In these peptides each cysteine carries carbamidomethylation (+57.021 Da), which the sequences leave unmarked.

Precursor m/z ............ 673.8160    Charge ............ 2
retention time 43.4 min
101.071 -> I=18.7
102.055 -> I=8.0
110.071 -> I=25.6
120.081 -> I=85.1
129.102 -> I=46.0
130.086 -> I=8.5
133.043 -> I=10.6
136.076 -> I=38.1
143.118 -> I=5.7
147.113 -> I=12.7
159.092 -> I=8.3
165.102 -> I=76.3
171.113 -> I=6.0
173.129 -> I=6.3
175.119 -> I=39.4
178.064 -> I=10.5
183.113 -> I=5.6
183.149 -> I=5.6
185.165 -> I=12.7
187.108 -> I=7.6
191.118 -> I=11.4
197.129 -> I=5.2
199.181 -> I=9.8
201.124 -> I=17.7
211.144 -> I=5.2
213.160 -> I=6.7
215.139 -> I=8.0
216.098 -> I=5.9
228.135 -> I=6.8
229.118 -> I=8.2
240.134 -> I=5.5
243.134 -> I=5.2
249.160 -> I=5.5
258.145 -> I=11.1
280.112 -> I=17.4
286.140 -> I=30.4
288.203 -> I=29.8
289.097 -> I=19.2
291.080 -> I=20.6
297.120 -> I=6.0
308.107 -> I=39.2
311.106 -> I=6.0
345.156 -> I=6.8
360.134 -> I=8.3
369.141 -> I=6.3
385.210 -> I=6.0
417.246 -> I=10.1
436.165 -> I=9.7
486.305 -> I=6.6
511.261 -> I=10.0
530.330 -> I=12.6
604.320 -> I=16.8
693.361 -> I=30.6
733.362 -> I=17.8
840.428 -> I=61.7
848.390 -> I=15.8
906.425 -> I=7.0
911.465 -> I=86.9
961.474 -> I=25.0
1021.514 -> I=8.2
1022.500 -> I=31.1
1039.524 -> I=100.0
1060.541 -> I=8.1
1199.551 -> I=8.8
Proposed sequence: FCQAFM(diox)LELR (probable)
Mods: dioxidation on M6; Molecular formula: C59H91N15O17S2; Share of listed intensity explained: 55%; Neutral mass: 1345.617 Da; Order not shown by the fragments: none
Matched peaks:
m/z 101.071: imm(Q)
m/z 102.055: imm(E)
m/z 120.081: imm(F)
m/z 133.043: imm(C(cam))
m/z 175.119: y1+
m/z 215.139: internal LE-CO
m/z 243.134: internal LE
m/z 280.112: a2+
m/z 288.203: y2+
m/z 289.097: internal CQ
m/z 308.107: b2+
m/z 311.106: internal FM(diox)
m/z 360.134: internal CQA
m/z 417.246: y3+
m/z 436.165: b3+
m/z 511.261: y8-H2O++
m/z 530.330: y4+
m/z 693.361: y5+
m/z 840.428: y6+
m/z 911.465: y7+
m/z 1021.514: y8-H2O+
m/z 1022.500: y8-NH3+
m/z 1039.524: y8+
m/z 1199.551: y9+

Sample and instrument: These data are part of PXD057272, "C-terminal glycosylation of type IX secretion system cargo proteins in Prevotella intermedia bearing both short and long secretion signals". Origin (species): Prevotella intermedia ATCC 25611 = DSM 20706. Sample details: strain: ATCC 25611; medium: brain-heart infusion and tryptic soy broth with hemin, vitamin K and cysteine; time: 24 h growth. The enzyme used for digestion was trypsin. The spectra were recorded on Orbitrap Fusion Lumos.